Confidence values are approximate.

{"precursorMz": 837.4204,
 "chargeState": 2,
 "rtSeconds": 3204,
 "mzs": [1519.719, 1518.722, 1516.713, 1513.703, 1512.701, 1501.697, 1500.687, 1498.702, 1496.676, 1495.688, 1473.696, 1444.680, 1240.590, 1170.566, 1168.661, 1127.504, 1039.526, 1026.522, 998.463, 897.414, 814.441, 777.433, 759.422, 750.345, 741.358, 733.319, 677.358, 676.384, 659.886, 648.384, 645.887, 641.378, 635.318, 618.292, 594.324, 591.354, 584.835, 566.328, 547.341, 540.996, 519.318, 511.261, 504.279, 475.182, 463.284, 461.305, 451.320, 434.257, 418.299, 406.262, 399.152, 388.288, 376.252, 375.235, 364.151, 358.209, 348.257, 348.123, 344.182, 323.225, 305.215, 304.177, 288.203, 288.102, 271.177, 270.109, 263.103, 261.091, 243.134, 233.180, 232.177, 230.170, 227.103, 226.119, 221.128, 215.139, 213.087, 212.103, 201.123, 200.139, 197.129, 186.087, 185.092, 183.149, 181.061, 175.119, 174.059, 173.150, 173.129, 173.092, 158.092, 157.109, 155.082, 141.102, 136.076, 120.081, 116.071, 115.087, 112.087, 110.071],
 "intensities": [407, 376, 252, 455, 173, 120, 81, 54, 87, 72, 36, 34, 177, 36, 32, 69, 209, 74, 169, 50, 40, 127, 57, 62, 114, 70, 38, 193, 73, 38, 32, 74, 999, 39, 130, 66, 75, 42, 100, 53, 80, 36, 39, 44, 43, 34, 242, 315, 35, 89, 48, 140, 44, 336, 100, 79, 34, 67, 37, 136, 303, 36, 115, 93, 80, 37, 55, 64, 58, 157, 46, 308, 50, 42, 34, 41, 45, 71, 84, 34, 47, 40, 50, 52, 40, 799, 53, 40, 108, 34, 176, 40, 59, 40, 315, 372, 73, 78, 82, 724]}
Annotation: 635.32 = y(5); 175.12 = y(1); 120.08 = Imm-F; 375.24 = y(3); 434.26 = b(1); 305.22 = intact tag; 1039.53 = b(6); 676.38 = b(3); 1240.59 = y(10); 158.09 = y(1)-NH3; 998.46 = y(8); 777.43 = b(4); 288.20 = y(2); 364.15 = internal-TFD; 547.34 = b(2); 406.26 = a(1); 112.09 = Imm-R-NH3; 271.18 = y(2)-NH3; 358.21 = y(3)-NH3; 733.32 = y(6)-NH3; 1127.50 = y(9); 348.12 = internal-MES; 750.35 = y(6); 759.42 = b(4)-H2O; 897.41 = y(7); 157.11 = y(1)-H2O; 618.29 = y(5)-NH3; 504.28 = y(4); 648.38 = a(3); 344.18 = internal-IET; 1170.57 = b(7)
Likeliest peptide: [TMTpro]-EIETFDMESLR - almost certain, 99%
PTMs: a TMTpro tag on the N-terminus
Calculated mass: 1672.8303 Da
Mass error: -2.4 ppm
Explained intensity: 44%
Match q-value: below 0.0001
Protein: Serine/threonine-protein kinase TAO3 (TAOK3, Q9H2K8)
Species: Homo sapiens
Measured neutral mass: 1672.826 Da
Residues whose order the peaks leave open: none

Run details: Sample: Homo sapiens. Conditions of this sample: strain: LNCaP; material: nuclear lysate. The protease here was trypsin. Precursors were fragmented using HCD; instrument: Orbitrap Exploris 480.